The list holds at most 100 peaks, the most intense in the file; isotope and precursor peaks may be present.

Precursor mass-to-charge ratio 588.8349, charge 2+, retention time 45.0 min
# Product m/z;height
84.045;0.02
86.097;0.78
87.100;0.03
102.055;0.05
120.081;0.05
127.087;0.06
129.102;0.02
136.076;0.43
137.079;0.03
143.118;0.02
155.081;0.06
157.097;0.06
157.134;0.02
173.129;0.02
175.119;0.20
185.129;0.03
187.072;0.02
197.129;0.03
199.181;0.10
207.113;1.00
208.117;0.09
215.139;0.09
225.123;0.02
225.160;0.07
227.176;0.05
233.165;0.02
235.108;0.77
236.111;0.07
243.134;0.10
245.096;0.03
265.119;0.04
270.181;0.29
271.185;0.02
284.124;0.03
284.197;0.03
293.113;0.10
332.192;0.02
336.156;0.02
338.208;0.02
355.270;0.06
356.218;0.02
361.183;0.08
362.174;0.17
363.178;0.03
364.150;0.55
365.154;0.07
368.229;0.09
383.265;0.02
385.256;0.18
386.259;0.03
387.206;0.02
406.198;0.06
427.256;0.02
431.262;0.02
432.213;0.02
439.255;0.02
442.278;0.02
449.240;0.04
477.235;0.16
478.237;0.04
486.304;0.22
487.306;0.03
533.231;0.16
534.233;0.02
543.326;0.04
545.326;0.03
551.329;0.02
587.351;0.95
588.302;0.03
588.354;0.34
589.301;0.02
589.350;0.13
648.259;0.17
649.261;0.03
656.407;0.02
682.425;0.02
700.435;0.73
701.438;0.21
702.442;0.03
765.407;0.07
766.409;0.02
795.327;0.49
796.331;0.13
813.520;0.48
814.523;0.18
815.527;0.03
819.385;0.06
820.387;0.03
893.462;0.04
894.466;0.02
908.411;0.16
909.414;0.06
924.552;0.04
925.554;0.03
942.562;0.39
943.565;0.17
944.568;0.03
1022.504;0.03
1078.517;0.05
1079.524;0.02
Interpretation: AYELITTPLR
Match probability: 0.99
Modified residues: none
Elemental formula: C54H89N13O16
Monoisotopic mass: 1175.6550 Da
Explained intensity: 64%
Bond coverage: 6 of 9
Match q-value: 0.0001
Taxon: Synechocystis sp.
Precursor neutral mass: 1175.655 Da
Marked peaks: 84.05 Imm-E-H2O | 86.10 Imm-L/I | 87.10 Imm-L/I isotope | 102.06 Imm-E | 136.08 Imm-Y | 137.08 Imm-Y isotope | 175.12 y1 | 197.13 internal IT-H2O | 199.18 internal LI-CO | 207.11 a2 | 208.12 a2 isotope | 215.14 internal IT | 225.12 internal EL-H2O | 227.18 internal LI | 235.11 b2 | 236.11 b2 isotope | 243.13 internal EL | 265.12 internal YE-CO | 293.11 internal YE | 336.16 a3 | 338.21 internal ELI-H2O | 356.22 internal ELI | 364.15 b3 | 365.15 b3 isotope | 368.23 y3-NH3 | 385.26 y3 | 386.26 y3 isotope | 406.20 internal YEL | 449.24 a4 | 477.24 b4 | 478.24 b4 isotope | 486.30 y4 | 487.31 y4 isotope | 682.43 y6-H2O | 700.44 y6 | 701.44 y6 isotope | 702.44 y6 2nd isotope | 813.52 y7 | 814.52 y7 isotope | 815.53 y7 2nd isotope | 924.55 y8-H2O | 925.55 y8-H2O isotope | 942.56 y8 | 943.57 y8 isotope | 944.57 y8 2nd isotope

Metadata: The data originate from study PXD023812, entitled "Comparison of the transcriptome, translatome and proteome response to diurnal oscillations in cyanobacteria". Sample organism: Synechocystis sp. PCC 6803 substr. GT-I. Sample conditions: strain: PCC 6803 substrain GT-I; material: cells; medium: BG-11; setting: turbidostat photobioreactor, artificial day-night light regime, 7% CO2. Digestion: trypsin. The fragmentation method was HCD, and the measurements were made on Q Exactive HF.